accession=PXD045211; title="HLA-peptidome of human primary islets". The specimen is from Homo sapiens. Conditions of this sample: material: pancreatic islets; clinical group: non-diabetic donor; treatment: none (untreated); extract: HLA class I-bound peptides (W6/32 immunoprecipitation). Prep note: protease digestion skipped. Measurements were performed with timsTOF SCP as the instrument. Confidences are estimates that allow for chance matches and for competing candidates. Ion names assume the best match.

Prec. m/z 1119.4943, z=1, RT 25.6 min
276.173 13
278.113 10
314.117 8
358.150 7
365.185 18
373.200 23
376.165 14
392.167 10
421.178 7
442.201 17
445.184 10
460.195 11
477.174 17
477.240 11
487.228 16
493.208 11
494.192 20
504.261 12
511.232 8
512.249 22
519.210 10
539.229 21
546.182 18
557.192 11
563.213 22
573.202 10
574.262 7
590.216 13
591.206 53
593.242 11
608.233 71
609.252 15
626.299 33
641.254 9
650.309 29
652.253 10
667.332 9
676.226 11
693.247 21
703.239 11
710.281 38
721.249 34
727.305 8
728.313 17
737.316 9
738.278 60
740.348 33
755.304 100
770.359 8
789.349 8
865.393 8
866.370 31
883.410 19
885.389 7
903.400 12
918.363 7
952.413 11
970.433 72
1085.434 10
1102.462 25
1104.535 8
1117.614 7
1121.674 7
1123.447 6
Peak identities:
755.304: b6
970.433: b8
608.233: b5
738.278: b6-NH3
591.206: b5-NH3
626.299: y5
740.348: y6
866.370: b7-NH3
1102.462: precursor-NH3
512.249: y4
539.229: int(YNNF)
494.192: b4
883.410: b7
365.185: y3
477.174: b4-NH3
376.165: int(NNF)
276.173: int(FK)
590.216: b5-H2O
504.261: int(NNFK)
903.400: y7
952.413: b8-H2O
278.113: int(YN)
865.393: b7-H2O
727.305: a6
885.389: y7-H2O
Potential peptides:
* SEYNNFKSM (prob. 99%)
Modifications: none; Molecular formula: C48H70N12O17S; Theoretical neutral mass: 1118.4703 Da; Intensity explained: 58%; Bond coverage: 7 of 8; Species: Homo sapiens; Precursor neutral mass: 1118.487 Da; Order not shown by the fragments: S1-E2